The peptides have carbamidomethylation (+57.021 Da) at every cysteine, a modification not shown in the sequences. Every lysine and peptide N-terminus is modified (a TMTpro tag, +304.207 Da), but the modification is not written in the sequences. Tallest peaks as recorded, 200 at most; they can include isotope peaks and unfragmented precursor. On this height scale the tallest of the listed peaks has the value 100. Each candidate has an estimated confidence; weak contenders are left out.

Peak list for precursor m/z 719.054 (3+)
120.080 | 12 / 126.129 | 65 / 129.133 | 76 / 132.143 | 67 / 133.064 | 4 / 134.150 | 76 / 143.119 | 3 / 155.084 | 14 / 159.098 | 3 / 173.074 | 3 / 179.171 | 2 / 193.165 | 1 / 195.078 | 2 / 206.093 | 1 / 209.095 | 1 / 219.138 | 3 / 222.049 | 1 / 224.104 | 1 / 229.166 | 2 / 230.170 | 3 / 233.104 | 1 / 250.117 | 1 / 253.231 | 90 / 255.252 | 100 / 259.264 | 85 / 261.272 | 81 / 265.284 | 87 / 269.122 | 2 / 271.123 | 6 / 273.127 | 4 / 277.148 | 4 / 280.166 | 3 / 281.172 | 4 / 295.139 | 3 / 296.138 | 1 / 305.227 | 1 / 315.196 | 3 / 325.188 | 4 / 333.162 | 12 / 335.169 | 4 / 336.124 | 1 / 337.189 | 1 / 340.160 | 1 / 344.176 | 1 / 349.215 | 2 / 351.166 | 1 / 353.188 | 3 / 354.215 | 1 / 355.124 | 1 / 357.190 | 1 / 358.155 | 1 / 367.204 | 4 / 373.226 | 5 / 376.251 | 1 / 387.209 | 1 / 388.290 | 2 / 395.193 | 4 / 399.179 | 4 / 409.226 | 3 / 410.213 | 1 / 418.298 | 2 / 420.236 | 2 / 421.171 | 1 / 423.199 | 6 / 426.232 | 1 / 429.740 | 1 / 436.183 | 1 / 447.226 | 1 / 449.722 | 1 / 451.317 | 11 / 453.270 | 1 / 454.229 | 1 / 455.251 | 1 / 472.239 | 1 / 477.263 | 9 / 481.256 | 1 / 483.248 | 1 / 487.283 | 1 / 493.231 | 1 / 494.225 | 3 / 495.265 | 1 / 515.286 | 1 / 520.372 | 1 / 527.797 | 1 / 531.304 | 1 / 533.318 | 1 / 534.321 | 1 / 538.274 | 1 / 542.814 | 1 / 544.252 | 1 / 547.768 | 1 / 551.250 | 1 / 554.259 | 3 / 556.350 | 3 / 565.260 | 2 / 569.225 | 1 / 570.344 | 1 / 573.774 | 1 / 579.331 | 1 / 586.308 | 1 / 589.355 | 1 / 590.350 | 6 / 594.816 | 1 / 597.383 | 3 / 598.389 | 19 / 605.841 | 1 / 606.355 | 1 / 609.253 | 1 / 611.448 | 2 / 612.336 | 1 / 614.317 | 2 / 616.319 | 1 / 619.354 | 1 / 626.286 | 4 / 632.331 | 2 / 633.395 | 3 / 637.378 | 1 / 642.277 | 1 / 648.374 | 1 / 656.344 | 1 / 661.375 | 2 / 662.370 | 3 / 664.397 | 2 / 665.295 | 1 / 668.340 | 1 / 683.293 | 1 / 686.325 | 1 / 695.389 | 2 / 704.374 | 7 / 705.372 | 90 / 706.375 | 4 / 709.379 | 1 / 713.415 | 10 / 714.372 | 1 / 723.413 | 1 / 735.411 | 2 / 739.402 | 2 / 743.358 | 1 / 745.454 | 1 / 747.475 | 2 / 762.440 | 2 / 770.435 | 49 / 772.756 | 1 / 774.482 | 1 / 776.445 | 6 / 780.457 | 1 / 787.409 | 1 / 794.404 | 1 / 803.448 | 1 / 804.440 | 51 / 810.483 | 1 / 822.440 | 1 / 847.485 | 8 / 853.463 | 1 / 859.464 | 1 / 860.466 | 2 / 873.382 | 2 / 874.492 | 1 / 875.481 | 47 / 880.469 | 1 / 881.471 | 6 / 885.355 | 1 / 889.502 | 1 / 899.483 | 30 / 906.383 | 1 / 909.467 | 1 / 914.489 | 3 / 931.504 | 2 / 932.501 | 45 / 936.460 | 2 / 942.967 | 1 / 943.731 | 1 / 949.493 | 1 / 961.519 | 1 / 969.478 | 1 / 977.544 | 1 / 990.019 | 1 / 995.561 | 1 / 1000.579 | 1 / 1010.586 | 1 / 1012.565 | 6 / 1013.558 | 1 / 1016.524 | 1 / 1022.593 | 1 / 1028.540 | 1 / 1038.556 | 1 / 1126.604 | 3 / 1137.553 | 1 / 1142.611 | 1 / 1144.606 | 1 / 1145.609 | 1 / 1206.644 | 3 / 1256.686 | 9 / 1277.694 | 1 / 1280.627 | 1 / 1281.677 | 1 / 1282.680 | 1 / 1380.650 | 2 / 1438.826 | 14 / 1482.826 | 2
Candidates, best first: {"GDLDVAGPNLEGDFK": "99%"}
Modifications: only the fixed ones | Molecular formula: C83[13C]14H153N19[15N]4O31 | Share of listed intensity explained: 49% | Order not fixed by the main ion series: G1-D2
Fragment assignments:
mz,ion
120.080,imm(F)
126.129,reporter ion
129.133,reporter ion
132.143,reporter ion
134.150,reporter ion
269.122,int(GPN)
325.188,int(PNL)
340.160,int(AGPN)
451.317,y1
454.229,int(PNLE)
477.263,b2
590.350,b3
598.389,y2
612.336,y8 2+
632.331,y9-NH3 2+
705.372,b4
706.375,b4 isotope
713.415,y3
770.435,y4
776.445,a5
804.440,b5
847.485,a6
875.481,b6
881.471,y5-H2O
899.483,y5
914.489,b7-H2O
932.501,b7
1012.565,y6
1126.604,y7
1206.644,y8-NH3
1256.686,b10

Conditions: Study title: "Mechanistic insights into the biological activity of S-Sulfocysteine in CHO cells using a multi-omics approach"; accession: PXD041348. The biological material was derived from Cricetulus griseus. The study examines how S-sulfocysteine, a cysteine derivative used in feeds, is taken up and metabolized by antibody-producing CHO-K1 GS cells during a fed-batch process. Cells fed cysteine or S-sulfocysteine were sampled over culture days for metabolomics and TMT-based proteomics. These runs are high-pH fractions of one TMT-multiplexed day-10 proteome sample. Experimental condition: run type: fraction series; strain: CHO-K1 GS; material: cells; extract: tryptic peptides, high pH reversed-phase fraction; fraction: fraction 2. Peptides were produced with trypsin as the protease. Recorded on timsTOF Pro.